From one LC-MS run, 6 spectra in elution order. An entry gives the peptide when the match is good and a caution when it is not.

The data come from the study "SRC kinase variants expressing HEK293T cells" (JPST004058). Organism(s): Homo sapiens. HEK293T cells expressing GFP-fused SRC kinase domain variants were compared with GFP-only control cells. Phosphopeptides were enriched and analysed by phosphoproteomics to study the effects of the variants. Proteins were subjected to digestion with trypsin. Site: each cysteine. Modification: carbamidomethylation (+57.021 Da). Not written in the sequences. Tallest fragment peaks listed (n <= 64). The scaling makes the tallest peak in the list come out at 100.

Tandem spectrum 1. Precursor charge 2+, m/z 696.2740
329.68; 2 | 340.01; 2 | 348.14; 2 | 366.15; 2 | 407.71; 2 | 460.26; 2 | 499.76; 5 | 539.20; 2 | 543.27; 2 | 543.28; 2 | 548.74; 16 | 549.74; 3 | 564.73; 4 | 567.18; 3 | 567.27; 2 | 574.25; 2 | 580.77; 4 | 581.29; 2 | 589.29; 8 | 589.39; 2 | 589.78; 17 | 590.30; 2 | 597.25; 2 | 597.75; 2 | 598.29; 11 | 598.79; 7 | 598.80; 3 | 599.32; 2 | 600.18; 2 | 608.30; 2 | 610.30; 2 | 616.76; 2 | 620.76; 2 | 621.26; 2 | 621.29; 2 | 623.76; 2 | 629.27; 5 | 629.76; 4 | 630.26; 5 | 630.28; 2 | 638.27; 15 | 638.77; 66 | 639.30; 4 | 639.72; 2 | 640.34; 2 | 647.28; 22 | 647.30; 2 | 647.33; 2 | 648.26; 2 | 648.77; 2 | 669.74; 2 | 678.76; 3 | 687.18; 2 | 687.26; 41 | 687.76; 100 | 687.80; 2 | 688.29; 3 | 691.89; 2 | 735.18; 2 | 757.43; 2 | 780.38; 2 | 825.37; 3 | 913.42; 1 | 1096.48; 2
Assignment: QS[Phospho]PSSS[Phospho]PTRER
Estimated confidence: likely, 75%
Close rivals: QS[Phospho]PSSSPT[Phospho]RER [unlikely, 20%]
Peaks accounted for for the leading candidate:
y5++ 329.68
y7-H3PO4++ 407.71
y3+ 460.26
y9-H3PO4++ 499.76
y9++ 548.74
b5+ 567.18
precursor-H3PO4++ 647.28
precursor-H2O++ 687.26
precursor-NH3++ 687.76
y6+ 825.37
y9+ 1096.48

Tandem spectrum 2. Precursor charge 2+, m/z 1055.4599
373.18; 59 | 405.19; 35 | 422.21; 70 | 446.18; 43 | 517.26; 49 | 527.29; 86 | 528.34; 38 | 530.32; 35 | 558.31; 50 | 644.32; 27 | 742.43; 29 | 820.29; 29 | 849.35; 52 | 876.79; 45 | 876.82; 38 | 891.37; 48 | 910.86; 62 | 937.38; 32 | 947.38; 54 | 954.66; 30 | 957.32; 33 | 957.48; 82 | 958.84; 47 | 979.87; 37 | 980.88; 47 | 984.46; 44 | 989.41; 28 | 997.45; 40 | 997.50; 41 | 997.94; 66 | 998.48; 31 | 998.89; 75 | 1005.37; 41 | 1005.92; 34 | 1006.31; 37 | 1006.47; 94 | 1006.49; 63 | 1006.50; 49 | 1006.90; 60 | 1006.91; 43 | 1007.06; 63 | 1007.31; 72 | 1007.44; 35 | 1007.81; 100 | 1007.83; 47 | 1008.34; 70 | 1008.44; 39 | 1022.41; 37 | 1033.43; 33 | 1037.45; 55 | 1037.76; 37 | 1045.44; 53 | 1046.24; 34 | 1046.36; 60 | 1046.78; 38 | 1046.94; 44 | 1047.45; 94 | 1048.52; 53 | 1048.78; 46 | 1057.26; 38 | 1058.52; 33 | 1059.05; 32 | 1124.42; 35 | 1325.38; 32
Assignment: ASVASEVSTTS[Phospho]S[Phospho]TSKPPTGR
Estimated confidence: unlikely, 10%
Close rivals: ASVASEVSTTS[Phospho]ST[Phospho]SKPPTGR [unlikely, 10%]; ASVASEVSTTSS[Phospho]T[Phospho]SKPPTGR [unlikely, 5%]
Peaks accounted for for the leading candidate:
y5+ 527.29
b7+ 644.32
y7+ 742.43
y16++ 891.37
precursor-H3PO4++ 1006.47
precursor-NH3++ 1046.94
precursor-NH3++ isotope 1047.45

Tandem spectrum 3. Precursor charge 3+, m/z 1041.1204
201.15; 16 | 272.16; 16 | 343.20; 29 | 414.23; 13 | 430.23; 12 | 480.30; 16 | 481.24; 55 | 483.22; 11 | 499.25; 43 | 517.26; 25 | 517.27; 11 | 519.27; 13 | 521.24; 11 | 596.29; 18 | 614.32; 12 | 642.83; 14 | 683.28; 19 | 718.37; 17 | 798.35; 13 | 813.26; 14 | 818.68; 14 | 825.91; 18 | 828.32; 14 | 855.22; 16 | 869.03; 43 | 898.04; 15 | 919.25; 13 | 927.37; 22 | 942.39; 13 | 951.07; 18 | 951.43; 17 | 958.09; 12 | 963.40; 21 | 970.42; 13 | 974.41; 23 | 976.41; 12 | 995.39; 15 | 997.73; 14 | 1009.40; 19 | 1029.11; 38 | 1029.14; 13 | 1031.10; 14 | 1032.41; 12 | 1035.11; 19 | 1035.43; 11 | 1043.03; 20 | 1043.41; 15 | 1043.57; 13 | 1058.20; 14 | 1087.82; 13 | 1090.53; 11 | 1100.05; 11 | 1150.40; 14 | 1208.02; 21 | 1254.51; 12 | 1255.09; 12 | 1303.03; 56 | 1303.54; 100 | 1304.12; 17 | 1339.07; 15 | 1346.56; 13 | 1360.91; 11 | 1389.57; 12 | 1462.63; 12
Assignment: SLAASSPPPCSQPSQCPEEKPQESS[Phospho]PMK
Estimated confidence: possible, 40%
Close rivals: SLAASSPPPCSQPSQCPEEKPQES[Phospho]SPMK [unlikely, 15%]
Peaks accounted for for the leading candidate:
b3+ 272.16
b4+ 343.20
b5+ 430.23
b6-H2O+ 499.25
b6+ 517.26
b7-H2O+ 596.29
b7+ 614.32
y26+++ 974.41
precursor-H2O+++ 1035.11
precursor-NH3+++ 1035.43
y21++ 1254.51
y22++ 1303.03
y22++ isotope 1303.54
y23++ 1346.56

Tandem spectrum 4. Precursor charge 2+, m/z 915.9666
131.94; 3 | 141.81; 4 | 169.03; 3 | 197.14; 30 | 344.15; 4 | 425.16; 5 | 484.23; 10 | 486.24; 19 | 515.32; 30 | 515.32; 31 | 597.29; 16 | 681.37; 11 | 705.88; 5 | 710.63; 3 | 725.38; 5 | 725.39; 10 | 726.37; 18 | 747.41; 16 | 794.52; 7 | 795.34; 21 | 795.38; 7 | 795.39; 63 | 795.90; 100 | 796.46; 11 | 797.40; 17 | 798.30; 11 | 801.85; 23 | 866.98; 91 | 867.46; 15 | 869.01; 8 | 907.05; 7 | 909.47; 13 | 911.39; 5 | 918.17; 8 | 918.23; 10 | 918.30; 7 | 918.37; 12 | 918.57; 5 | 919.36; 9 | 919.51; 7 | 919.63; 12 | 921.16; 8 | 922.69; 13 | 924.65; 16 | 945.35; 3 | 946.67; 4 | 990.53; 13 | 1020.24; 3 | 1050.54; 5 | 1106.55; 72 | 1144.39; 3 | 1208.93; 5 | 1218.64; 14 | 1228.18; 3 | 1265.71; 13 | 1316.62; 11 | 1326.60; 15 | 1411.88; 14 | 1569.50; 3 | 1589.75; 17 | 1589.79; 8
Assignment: IQPEEKPVEVS[Phospho]PAVTK
Estimated confidence: probable, 90%
Close rivals: nothing close
Peaks accounted for:
y5+ 515.32
b5+ 597.29
b6+ 725.38
y14++ 795.39
y14++ isotope 795.90
precursor-H3PO4++ 866.98
b9+ 1050.54
y10+ 1106.55
b11-H3PO4+ 1218.64
y12-H3PO4+ 1265.71
b11+ 1316.62
y14+ 1589.79

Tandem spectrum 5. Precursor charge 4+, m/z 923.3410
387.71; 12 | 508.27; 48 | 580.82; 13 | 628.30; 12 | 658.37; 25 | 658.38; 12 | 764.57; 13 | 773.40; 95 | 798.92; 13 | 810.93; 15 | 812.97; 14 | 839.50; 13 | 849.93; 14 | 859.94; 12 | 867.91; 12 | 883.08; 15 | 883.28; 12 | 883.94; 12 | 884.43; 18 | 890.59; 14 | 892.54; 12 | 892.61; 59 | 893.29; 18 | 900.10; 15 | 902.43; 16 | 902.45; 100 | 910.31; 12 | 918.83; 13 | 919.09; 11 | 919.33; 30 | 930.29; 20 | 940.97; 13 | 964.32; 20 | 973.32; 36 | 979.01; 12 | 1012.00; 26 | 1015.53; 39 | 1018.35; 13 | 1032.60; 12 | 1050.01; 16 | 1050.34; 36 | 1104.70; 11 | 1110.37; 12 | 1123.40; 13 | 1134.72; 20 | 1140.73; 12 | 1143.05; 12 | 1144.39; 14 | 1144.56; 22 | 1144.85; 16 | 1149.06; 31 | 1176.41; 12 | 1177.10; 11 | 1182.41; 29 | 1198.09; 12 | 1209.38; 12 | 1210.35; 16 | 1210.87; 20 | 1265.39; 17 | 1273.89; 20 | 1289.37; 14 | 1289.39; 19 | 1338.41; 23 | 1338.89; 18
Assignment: VDEEDSDEES[Phospho]HHDEMS[Phospho]EQEEELEDDPTVVK
Estimated confidence: unlikely, 35%
Close rivals: VDEEDS[Phospho]DEESHHDEMS[Phospho]EQEEELEDDPTVVK [unlikely, 30%]; VDEEDS[Phospho]DEES[Phospho]HHDEMSEQEEELEDDPTVVK [unlikely, 20%]
Peaks accounted for for the leading candidate:
y9++ 508.27
y11-H2O++ 628.30
y6+ 658.38
y7+ 773.40
y8-H2O+ 884.43
b21+++ 892.61
y8+ 902.45
precursor-NH3++++ 919.09
b8+ 919.33
b23+++ 973.32
y9+ 1015.53
b25+++ 1050.01
b25+++ isotope 1050.34
b18++ 1144.85
b28+++ 1149.06
b19++ 1209.38
b20-NH3++ 1265.39
b20++ 1273.89
b21++ 1338.41

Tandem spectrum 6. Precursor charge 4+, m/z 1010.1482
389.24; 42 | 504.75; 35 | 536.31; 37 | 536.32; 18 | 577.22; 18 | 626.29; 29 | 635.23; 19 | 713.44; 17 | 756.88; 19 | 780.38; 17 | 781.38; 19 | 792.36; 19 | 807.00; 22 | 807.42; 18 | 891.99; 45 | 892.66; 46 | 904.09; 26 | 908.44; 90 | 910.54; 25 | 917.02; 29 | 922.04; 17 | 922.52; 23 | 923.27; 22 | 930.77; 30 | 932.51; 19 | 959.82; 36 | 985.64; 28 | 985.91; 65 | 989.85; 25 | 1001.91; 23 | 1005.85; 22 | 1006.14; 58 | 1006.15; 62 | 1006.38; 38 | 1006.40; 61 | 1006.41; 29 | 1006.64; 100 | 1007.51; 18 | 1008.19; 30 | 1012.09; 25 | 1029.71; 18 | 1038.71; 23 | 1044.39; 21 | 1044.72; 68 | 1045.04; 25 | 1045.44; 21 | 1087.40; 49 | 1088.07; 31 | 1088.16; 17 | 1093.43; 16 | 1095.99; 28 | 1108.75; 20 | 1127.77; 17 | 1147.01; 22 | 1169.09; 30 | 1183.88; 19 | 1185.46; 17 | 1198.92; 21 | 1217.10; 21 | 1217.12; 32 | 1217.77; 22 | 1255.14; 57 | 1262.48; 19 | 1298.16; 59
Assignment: RSDVQEES[Phospho]EGSDTDDNKDS[Phospho]AAFEDNEVQDEFLEK
Estimated confidence: unlikely, 20%
Close rivals: RSDVQEESEGS[Phospho]DTDDNKDS[Phospho]AAFEDNEVQDEFLEK [unlikely, 10%]; RSDVQEES[Phospho]EGS[Phospho]DTDDNKDSAAFEDNEVQDEFLEK [unlikely, 10%]; RS[Phospho]DVQEES[Phospho]EGSDTDDNKDSAAFEDNEVQDEFLEK [unlikely, 5%]
Peaks accounted for for the leading candidate:
y3+ 389.24
y4+ 536.31
y6+ 780.38
y7+ 908.44
precursor-H3PO4++++ 985.64
y8+ 1007.51
b18++ 1044.39
b21++ 1198.92
b31+++ 1217.12